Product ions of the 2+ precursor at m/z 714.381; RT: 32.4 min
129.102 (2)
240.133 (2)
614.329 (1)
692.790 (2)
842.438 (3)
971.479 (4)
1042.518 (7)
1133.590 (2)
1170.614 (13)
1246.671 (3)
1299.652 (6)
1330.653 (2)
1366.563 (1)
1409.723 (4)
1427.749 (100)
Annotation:
| m/z | ion |
|---|---|
| 1427.749 | precursor |
| 1170.614 | y9 |
| 1042.518 | y8 |
| 1299.652 | y10 |
| 971.479 | y7 |
| 1246.671 | b10 |
| 842.438 | y6 |
| 1133.590 | b9 |
| 240.133 | b2-H2O |
| 614.329 | y4 |
Suggested sequence: KEKAEEVYRLY
Reliability: 99%
Modified residues: none | Elemental formula: C65H102N16O20 | Bonds covered: 8 of 10 | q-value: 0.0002 | Protein match: Charged multivesicular body protein 7 (CHMP7, Q8WUX9) | Residues: 157-167 | Organism: Homo sapiens | Stretches of unproven order: E6-V7, Y8-R9

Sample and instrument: The analysed material came from Homo sapiens. Which protease was used? None; the peptides were measured undigested. The experiment used Orbitrap Fusion Lumos as its mass spectrometer.